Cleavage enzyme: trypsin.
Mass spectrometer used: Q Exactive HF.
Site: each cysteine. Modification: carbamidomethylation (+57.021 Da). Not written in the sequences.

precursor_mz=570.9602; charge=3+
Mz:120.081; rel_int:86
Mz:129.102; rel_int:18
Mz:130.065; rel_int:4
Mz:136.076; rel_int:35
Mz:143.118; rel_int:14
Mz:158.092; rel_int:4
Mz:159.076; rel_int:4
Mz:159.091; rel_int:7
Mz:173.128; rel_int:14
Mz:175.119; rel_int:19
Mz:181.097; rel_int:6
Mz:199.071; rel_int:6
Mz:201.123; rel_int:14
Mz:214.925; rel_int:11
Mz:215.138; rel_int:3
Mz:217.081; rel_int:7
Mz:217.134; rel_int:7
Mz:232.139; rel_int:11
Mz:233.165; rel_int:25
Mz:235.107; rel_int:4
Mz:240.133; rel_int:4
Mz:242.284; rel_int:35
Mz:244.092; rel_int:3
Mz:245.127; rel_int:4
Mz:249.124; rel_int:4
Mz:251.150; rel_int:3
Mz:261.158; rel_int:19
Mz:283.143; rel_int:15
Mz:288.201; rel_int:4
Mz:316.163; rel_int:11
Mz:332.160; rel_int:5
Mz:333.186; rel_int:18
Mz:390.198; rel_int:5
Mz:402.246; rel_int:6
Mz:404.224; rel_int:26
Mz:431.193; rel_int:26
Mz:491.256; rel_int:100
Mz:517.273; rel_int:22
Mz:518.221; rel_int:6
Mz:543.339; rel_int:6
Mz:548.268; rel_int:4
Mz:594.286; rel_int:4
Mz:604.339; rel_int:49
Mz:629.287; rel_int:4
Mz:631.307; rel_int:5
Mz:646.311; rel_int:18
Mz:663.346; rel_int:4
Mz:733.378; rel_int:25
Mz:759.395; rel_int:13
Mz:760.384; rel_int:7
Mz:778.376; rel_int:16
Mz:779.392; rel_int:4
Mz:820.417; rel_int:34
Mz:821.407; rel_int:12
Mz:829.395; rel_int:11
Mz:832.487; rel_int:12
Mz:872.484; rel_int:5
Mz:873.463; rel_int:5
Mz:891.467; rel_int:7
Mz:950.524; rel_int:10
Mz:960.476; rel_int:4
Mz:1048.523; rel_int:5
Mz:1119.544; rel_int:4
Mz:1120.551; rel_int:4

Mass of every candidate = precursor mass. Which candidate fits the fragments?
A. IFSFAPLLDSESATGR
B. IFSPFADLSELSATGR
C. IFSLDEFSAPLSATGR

Candidate B.

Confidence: secure
Peak assignments:
m/z 120.081: immonium F
m/z 158.092: y_1-NH3
m/z 159.076: internal SA
m/z 173.128: internal LS-CO
m/z 175.119: y_1
m/z 199.071: internal SE-H2O
m/z 201.123: internal LS
m/z 217.081: internal SE
m/z 217.134: internal PF-CO
m/z 232.139: y_2
m/z 233.165: a_2
m/z 235.107: internal FS
m/z 245.127: internal PF
m/z 261.158: b_2
m/z 316.163: y_3-NH3
m/z 332.160: internal FSP
m/z 333.186: y_3
m/z 404.224: y_4
m/z 431.193: internal PFAD
m/z 491.256: y_5
m/z 604.339: y_6
m/z 631.307: internal PFADLS
m/z 663.346: b_6
m/z 733.378: y_7
m/z 778.376: b_7
m/z 820.417: y_8
m/z 891.467: b_8
m/z 960.476: b_9-H2O
m/z 1048.523: y_10
m/z 1119.544: y_11
m/z 1120.551: y_11 M+1